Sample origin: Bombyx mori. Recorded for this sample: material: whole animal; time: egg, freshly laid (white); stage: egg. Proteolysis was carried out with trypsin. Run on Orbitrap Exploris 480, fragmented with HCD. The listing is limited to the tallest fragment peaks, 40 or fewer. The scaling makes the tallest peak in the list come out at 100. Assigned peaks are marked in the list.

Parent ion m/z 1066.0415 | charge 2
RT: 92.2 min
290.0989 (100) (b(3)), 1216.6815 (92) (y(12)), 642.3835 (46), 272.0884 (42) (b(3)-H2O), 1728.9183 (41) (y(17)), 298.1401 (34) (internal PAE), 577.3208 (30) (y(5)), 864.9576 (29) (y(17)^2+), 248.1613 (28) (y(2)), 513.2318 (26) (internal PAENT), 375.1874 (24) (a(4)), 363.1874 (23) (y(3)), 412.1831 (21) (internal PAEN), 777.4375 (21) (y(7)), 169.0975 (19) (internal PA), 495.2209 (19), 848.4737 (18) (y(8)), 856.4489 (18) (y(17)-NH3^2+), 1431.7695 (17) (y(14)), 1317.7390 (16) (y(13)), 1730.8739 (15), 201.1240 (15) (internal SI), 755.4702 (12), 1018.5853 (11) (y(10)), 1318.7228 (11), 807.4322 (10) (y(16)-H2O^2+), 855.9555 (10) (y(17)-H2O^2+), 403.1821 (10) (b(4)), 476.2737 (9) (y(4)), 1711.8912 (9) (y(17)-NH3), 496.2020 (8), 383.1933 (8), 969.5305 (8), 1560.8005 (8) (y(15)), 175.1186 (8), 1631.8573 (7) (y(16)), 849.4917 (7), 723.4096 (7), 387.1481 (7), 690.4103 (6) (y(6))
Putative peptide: SSDIPAENTPTGLASITIDTK (99%)
Precursor mass error: -0.4 ppm
Share of listed intensity explained: 81%
Bonds covered: 15 of 20
Neutral mass: 2130.068 Da
Order not fixed by the main ion series: S1-D3, P10-T11, G12-L13, T20-K21